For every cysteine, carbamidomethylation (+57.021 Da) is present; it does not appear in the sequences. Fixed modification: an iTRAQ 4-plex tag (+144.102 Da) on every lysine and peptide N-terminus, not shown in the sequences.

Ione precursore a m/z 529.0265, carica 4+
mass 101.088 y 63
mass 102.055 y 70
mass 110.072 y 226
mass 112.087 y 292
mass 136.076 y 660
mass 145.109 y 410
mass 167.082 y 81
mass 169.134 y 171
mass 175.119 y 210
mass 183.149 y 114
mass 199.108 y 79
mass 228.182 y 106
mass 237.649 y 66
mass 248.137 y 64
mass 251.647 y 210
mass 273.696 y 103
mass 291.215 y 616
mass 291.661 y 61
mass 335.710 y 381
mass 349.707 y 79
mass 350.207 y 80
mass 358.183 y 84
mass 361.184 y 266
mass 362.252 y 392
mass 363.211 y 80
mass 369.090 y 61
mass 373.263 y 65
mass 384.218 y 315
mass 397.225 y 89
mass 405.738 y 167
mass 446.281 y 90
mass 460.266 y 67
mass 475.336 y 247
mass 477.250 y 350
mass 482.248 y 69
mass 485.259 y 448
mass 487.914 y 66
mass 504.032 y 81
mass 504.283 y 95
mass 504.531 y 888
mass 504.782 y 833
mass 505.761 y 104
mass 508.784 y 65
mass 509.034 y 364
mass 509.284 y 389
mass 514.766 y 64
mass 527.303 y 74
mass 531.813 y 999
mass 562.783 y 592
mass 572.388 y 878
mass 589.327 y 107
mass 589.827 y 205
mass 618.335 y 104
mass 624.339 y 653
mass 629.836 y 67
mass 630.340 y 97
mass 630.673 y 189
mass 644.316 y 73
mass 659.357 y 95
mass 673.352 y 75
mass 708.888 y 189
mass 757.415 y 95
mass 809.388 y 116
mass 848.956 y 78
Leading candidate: SNRPVS(+79.97)ADGNYRPLAK
Conf.: secure
Mods: phosphorylation on S6 | Elemental formula: C82[13C]6H146N27[15N]2O29P | Theoretical neutral mass: 2112.0721 Da | Backbone bonds with an ion: 9 of 15 | Source protein: Pericentriolar material 1 protein (Pcm1, Q9R0L6) | Location: 952-967 | Taxon: Mus musculus
Fragment assignments: 531.813 is y8^2+, 504.531 is precursor-H3PO4^4+, 572.388 is y4, 504.782 is precursor-H3PO4^4+ M+1, 136.076 is imm(Y), 291.215 is y1, 562.783 is b10-H3PO4^2+, 485.259 is b3-NH3, 145.109 is whole tag, 362.252 is y2, 477.250 is b8-H3PO4^2+, 384.218 is b6-H3PO4^2+, 112.087 is imm(R-NH3), 475.336 is y3, 251.647 is b3^2+, 708.888 is y12-H3PO4^2+, 589.327 is y9^2+, 505.761 is b9-H3PO4^2+, 659.357 is y11-H3PO4^2+, 757.415 is y13-H3PO4^2+, 446.281 is y6^2+, 349.707 is b5^2+, 644.316 is b11-H3PO4^2+, 291.661 is b4-NH3^2+

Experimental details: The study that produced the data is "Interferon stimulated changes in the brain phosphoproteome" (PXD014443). Sample source (organism): Mus musculus. The sample: material: primary astrocytes; extract: singly phosphorylated peptides; fraction: 2. Cleavage enzyme: trypsin. Instrument | Q Exactive.